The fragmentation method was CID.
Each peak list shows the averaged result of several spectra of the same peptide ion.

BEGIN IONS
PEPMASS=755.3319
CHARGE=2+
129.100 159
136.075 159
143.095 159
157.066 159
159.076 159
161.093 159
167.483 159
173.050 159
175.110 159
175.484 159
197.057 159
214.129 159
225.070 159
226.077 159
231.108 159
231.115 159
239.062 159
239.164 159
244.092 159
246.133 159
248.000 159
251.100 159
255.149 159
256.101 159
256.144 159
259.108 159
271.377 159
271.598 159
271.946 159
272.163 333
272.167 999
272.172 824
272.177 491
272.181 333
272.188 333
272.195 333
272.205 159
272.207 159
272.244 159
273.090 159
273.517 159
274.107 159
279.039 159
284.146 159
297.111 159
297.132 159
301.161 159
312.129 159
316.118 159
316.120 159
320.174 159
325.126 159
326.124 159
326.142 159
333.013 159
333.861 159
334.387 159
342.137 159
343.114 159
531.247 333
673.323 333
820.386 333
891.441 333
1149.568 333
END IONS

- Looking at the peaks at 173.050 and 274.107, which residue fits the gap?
  A residue mass of 101.048, that of threonine (T), matches the observed gap of 101.057.

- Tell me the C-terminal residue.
  Arginine [R].

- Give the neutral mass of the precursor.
  Mass (neutral) 1508.649 Da, computed as (m/z − 1.00728) × 2.

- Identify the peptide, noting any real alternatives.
  DGTSSGGGAFAAGSDPR [99%]

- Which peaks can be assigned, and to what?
  272.172 is y(2) | 531.247 is y(5) | 673.323 is y(7) | 820.386 is y(8) | 891.441 is y(9) | 1149.568 is y(13) | 173.050 is b(2) | 274.107 is b(3) | 255.149 is y(2)-NH3 | 256.101 is b(3)-H2O | 343.114 is b(4)-H2O | 259.108 is internal SGGG

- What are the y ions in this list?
  y2, y5, y7, y8, y9 and y13.

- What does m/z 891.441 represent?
  It is y(9) at m/z 891.441: the last 9 residues (AFAAGSDPR), charge 1+.